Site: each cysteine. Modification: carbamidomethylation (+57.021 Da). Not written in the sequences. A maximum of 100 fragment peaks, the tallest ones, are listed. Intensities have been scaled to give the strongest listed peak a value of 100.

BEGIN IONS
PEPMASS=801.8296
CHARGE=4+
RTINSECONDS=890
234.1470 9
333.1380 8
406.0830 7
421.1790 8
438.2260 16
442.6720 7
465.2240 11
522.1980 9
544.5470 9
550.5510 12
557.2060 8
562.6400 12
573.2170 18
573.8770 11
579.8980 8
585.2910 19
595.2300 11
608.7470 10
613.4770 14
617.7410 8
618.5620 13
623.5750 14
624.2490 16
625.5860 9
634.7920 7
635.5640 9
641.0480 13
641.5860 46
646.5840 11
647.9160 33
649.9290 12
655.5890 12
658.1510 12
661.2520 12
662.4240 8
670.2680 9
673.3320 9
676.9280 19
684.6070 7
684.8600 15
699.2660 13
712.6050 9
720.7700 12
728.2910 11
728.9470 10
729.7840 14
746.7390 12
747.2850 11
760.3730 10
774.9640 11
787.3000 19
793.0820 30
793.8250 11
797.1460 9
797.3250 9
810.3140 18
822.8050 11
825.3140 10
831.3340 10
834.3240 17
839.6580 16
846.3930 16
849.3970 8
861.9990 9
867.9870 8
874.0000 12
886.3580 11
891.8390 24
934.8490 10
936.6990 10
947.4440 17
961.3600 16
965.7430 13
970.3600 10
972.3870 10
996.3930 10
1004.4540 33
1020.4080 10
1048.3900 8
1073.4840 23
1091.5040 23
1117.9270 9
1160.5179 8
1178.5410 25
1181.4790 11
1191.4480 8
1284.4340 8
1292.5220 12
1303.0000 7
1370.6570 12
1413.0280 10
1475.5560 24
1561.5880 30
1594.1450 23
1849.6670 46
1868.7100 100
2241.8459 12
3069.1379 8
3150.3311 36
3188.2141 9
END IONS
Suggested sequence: SHSSSSSHSSSSSSSSSSNSASSSGTSSSFGFSK, 90%
Formula: C123H190N40O61
Monoisotopic mass: 3203.2995 Da
Precursor error: -3.2 ppm
Matched intensity: 33%
Cleavages seen: 15 of 33
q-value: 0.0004
Residues the ladder does not order: S1-S6, S7-H8, N19-S20, G31-F32, S33-K34
Fragment matches:
ion	m/z
y2	234.1470
y4	438.2260
y5	585.2910
y8	846.3930
y9	947.4440
y10	1004.4540
y11	1091.5040
y12	1178.5410
b6	573.2170
b8	797.3250
b9(2+)	442.6720
b16(2+)	747.2850
b18(2+)	834.3240
b20	1868.7100
b20(2+)	934.8490
b20(3+)	623.5750
b21(2+)	970.3600
b29(3+)	874.0000
y9-H2O(2+)	465.2240
y11-H2O	1073.4840
y12-H2O	1160.5179
b16-H2O	1475.5560
b18-H2O(2+)	825.3140
b21-H2O(2+)	961.3600
b23-H2O(2+)	1048.3900
int SASS	333.1380

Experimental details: Enzyme: trypsin. Instrument of acquisition: timsTOF Pro.